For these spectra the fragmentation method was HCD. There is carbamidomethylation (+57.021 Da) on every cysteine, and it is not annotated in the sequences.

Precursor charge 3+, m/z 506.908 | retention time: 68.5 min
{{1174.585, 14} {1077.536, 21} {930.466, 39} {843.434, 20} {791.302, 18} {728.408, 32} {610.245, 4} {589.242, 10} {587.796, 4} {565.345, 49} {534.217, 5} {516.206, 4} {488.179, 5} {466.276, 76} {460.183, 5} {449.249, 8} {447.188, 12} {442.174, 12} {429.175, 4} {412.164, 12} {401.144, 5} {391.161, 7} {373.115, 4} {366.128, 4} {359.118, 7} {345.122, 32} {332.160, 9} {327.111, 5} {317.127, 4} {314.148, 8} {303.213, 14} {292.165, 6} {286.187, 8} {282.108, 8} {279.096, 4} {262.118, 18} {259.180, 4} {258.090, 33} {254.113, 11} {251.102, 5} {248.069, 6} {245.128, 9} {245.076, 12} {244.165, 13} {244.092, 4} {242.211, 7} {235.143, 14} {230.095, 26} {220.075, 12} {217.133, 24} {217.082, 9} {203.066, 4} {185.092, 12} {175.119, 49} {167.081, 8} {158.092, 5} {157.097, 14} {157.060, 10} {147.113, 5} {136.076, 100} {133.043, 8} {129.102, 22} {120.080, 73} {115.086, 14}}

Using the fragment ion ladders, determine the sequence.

The precursor ion (m/z 506.908, charge 3+) has a neutral mass of 1517.702 Da.

y series (read from the C-terminus; start 19.018, water plus a proton):
y1 175.119: +156.101 = R
y2 303.213: +128.094 = K
y3 466.276: +163.063 = Y
y4 565.345: +99.069 = V
y5 728.408: +163.063 = Y
y6 843.434: +115.026 = D
y7 930.466: +87.032 = S
y8 1077.536: +147.070 = F
y9 1174.585: +97.049 = P
MH+ exceeds the last y ion by 344.12, corresponding to a gap that this step does not resolve

Here is the b series, read from the N-terminus and starting from a proton (1.007):
b2 258.090: +257.083 = maybe C(+57.02) + P, or E + Q; order not shown
b3 345.122: +87.032 = S
b4 442.174: +97.052 = P
b5 589.242: +147.068 = F
b7 791.302: +202.060 = maybe A + M, or D + S; order not shown

What the steps support is [257.083]SPFSDYVYKR; they leave the rest open.

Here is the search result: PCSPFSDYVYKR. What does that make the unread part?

Gap 257.083 -> PC(cam) (257.083)
Its calculated mass is 1517.697 Da, and the precursor gives 1517.702.

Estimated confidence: almost certain
Peak annotations:
136.076 → immonium Y
466.276 → y3
120.080 → immonium F
175.119 → y1
565.345 → y4
930.466 → y7
258.090 → b2
728.408 → y5
345.122 → b3
230.095 → a2
217.133 → int PF-CO
1077.536 → y8
843.434 → y6
791.302 → b7
157.097 → int SP-CO
1174.585 → y9
303.213 → y2
442.174 → b4
220.075 → int CS-CO
447.188 → int PFSD
185.092 → int SP
589.242 → b5
332.160 → int SPF
245.128 → int PF
286.187 → y2-NH3
167.081 → int SP-H2O
314.148 → int SPF-H2O
133.043 → immonium C(cam)
449.249 → y3-NH3
248.069 → int CS
292.165 → int YK
158.092 → y1-NH3
251.102 → int DY-CO
327.111 → b3-H2O
366.128 → int SDY
203.066 → int SD
317.127 → a3
279.096 → int DY
610.245 → int PFSDY
587.796 → y9++